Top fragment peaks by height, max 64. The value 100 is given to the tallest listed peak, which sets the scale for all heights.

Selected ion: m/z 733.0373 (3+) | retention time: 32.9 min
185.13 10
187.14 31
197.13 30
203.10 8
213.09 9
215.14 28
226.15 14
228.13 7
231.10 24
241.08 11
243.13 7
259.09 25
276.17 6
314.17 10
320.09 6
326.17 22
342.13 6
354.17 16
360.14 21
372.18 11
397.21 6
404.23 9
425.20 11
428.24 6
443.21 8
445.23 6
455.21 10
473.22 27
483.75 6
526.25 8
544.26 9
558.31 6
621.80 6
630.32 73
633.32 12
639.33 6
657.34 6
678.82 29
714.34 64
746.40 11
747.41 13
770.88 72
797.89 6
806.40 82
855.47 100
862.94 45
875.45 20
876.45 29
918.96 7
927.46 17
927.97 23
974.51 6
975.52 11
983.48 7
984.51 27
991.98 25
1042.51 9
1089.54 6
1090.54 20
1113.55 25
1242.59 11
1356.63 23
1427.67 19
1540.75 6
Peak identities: 185.13 -> internal LA, 187.14 -> a2, 197.13 -> b2-H2O, 203.10 -> internal TE-CO, 213.09 -> internal TE-H2O, 215.14 -> b2, 226.15 -> internal PK, 231.10 -> internal TE, 241.08 -> internal EE-H2O, 243.13 -> internal EL, 259.09 -> internal EE, 276.17 -> y2, 314.17 -> internal ELA, 326.17 -> b3-H2O, 342.13 -> internal TEE-H2O, 354.17 -> internal EEL-H2O, 360.14 -> internal TEE, 372.18 -> internal EEL, 404.23 -> y3, 428.24 -> y7 2+, 443.21 -> internal EELA, 445.23 -> a4, 455.21 -> b4-H2O, 473.22 -> b4, 483.75 -> y8-H2O 2+, 621.80 -> y10 2+, 630.32 -> y5, 639.33 -> b6-H2O, 657.34 -> b6, 678.82 -> y11 2+, 714.34 -> y12 2+, 770.88 -> y13 2+, 797.89 -> y14-NH3 2+, 806.40 -> y14 2+, 855.47 -> y7, 862.94 -> y15 2+, 918.96 -> y16-NH3 2+, 927.46 -> y16 2+, 927.97 -> y16 2+ M+1, 983.48 -> y17-NH3 2+, 984.51 -> y8, 991.98 -> y17 2+, 1042.51 -> y18 2+, 1113.55 -> y9, 1242.59 -> y10, 1356.63 -> y11, 1427.67 -> y12, 1540.75 -> y13
Best match: LTEELALANEEEPKPEQTR
How sure: near certain
Modifications: none | Precursor error: -0.4 ppm | Explained intensity: 85% | Bond coverage: 15 of 18 | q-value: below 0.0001 | Protein: Altered inheritance of mitochondria protein 21 (CTHT_0042770, G0SAM1) | Location: 92-110 | Observed mass: 2196.090 Da

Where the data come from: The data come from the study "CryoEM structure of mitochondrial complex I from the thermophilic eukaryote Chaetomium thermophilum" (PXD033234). Sample species: Thermochaetoides thermophila. Recorded for this sample: material: purified mitochondrial complex I. Enzyme: trypsin. For these measurements the instrument was Orbitrap Fusion Lumos and fragmentation was done by HCD.